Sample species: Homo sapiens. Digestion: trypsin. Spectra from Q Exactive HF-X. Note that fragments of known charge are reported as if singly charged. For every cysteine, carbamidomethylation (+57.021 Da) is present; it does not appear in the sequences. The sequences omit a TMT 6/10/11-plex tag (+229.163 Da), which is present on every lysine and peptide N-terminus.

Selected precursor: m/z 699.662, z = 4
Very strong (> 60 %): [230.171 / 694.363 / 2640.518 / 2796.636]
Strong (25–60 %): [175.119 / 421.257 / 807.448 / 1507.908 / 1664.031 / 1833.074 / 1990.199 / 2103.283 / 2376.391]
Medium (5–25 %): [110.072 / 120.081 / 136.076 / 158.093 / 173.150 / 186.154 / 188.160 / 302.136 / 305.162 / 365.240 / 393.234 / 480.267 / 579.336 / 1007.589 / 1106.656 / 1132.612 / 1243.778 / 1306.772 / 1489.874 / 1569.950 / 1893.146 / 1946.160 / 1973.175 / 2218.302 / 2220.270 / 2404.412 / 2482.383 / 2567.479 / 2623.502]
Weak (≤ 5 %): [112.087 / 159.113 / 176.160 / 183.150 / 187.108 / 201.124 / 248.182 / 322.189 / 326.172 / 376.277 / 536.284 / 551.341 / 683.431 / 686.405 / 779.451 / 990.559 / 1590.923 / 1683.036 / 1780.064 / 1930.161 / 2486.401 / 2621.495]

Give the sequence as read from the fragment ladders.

Precursor record: m/z 699.662 | charge 4+ | neutral mass 2794.619 Da.

y ions: C-terminus first, starting mass water plus a proton (19.018):
y1 175.119: +156.101 = R
y2 322.189: +147.070 = F
y3 421.257: +99.068 = V
y4 536.284: +115.027 = D
y6 1007.589: +471.305 = a mass that would fit K(+229.16) + N
y7 1106.656: +99.067 = V
y9 1306.772: +200.116 = a mass that would fit L/I + S, or T + V
y10 1664.031: +357.259 = K(+229.16)
Whole peptide (MH+) minus the last y ion: 1131.60 = a gap, left open

From a start of one proton (1.007), the b ions read from the N-terminal end:
b1 393.234: +392.227 = Y with the terminal +229.16
b2 480.267: +87.033 = S
b3 579.336: +99.069 = V
b4 694.363: +115.027 = D
b5 807.448: +113.085 = L/I
b? 1132.612: +325.164 = a gap, left open
b? 1489.874: +357.262 = K(+229.16)
b? 1590.923: +101.049 = T

The complement of y 1106.656 lies 99.05 from b 1590.923: V

What the steps support is YSVDL[gap 325.164]KTVV[gap 471.305]DVFR; they leave the rest open. Each L may be isoleucine.

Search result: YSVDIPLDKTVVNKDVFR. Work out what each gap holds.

The gap of 325.164 is PLD, calculated 325.164.
The gap of 471.305 is NK[TMT6plex], calculated 471.301.
Calculated mass 2794.620 Da; observed 2794.619 Da.

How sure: very strong
Annotation: 175.119 is y1; 322.189 is y2; 421.257 is y3; 536.284 is y4; 1007.589 is y6; 1106.656 is y7; 1306.772 is y9; 1664.031 is y10; 393.234 is b1; 480.267 is b2; 579.336 is b3; 694.363 is b4; 807.448 is b5; 1132.612 is b8; 1489.874 is b9; 1590.923 is b10; 158.093 is y1-NH3; 305.162 is y2-NH3; 990.559 is y6-NH3; 365.240 is a1; 551.341 is a3; 779.451 is a5; 302.136 is int. SVD; 326.172 is int. DIP; 683.431 is int. PLDK; 686.405 is int. VNKD; 112.087 is imm(R-NH3); 120.081 is imm(F); 136.076 is imm(Y); 230.171 is cleaved tag